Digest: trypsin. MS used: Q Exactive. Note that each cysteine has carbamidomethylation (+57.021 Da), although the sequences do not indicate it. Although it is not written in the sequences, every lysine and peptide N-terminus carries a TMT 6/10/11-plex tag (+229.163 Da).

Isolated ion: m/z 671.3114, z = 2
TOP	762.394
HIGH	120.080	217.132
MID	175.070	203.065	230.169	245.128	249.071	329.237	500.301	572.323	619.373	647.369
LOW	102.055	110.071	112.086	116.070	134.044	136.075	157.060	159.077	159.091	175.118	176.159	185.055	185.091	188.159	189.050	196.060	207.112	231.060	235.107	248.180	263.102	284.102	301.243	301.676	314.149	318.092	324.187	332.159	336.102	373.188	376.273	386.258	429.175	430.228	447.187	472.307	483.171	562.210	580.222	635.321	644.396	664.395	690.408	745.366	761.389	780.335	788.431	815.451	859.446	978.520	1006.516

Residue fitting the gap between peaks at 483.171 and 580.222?
The residue mass of proline (P) is 97.053, which matches the gap of 97.051.

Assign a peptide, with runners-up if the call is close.
VGNFDPFSDD
Conf.: 99%
Other contenders: none

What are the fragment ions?
b5: 762.394
PF-CO internal: 217.132
imm. F: 120.080
SD internal: 203.065
b3: 500.301
whole tag: 230.169
b4: 647.369
a4: 619.373
y2: 249.071
b1: 329.237
SD-CO internal: 175.070
PF internal: 245.128
y1: 134.044
PFS internal: 332.159
a7: 978.520
a1: 301.243
b7: 1006.516
DPFS internal: 447.187
y5: 580.222
b6: 859.446
b2: 386.258
y3: 336.102
FS-CO internal: 207.112
y2-H2O: 231.060
PFS-H2O internal: 314.149
FD internal: 263.102
a3: 472.307
FS internal: 235.107
y4: 483.171
y5-H2O: 562.210
b5-NH3: 745.366
y3-H2O: 318.092
SD-H2O internal: 185.055

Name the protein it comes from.
Lethal giant larvae homologue 2 domain-containing protein (NEMVEDRAFT_v1g85009, A7RKR7), residues 491 to 500.

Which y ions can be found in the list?
y1, y2, y3, y4 and y5.